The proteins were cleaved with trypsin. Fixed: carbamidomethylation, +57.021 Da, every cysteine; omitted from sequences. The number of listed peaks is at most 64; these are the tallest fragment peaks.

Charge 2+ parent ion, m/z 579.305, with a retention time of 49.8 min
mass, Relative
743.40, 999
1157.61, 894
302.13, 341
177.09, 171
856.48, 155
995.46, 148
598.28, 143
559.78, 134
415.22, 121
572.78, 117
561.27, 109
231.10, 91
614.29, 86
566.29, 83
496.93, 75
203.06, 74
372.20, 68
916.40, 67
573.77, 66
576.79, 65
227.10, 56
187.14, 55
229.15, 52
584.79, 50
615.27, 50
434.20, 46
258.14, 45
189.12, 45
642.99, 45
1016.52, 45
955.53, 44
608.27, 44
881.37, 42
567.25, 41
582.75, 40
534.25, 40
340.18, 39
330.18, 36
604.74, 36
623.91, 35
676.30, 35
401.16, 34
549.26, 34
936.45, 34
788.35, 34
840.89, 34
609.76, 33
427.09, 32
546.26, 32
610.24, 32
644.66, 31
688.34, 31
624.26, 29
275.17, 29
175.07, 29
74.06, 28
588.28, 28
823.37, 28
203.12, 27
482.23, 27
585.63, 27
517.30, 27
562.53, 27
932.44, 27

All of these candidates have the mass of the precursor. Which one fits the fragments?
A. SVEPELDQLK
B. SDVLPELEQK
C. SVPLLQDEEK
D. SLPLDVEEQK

B, i.e. SDVLPELEQK. b and y ions with a match: 0 for A, 9 for B, 0 for C and 1 for D.

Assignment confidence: 0.99
Identified fragments:
- y2+ +QK, 275.17
- y4+ +LE, 517.30
- y6+ +PE, 743.40
- y6++, 372.20
- y7+ +L, 856.48
- y8+ +V, 955.53
- b2+ +SD, 203.06
- b3+ +V, 302.13
- b4+ +L, 415.22
- y2-NH3+, 258.14
- a2+, 175.07
- internal LPE, 340.18